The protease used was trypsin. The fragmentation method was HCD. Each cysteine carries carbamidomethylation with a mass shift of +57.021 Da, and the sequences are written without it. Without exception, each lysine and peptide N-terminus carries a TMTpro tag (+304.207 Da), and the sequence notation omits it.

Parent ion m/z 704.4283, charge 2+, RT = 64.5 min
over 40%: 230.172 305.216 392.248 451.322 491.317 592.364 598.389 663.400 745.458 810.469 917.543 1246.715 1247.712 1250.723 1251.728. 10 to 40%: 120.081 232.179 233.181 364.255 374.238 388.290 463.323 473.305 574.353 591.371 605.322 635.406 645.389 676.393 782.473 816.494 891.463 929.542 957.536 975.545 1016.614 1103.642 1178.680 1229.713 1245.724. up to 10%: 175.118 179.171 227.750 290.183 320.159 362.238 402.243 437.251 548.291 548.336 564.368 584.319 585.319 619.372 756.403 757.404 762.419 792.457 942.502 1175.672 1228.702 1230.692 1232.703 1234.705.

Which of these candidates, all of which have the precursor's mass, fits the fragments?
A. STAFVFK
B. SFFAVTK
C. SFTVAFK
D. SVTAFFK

Answer: D (SVTAFFK).

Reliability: 99%
Fragment ions: 120.081 immonium F; 305.216 cleaved tag; 320.159 int. TAF; 364.255 a1; 392.248 b1; 451.322 y1; 463.323 a2; 473.305 b2-H2O; 491.317 b2; 564.368 a3; 574.353 b3-H2O; 592.364 b3; 598.389 y2; 635.406 a4; 645.389 b4-H2O; 663.400 b4; 745.458 y3; 782.473 a5; 792.457 b5-H2O; 810.469 b5; 816.494 y4; 917.543 y5; 929.542 a6; 957.536 b6; 1016.614 y6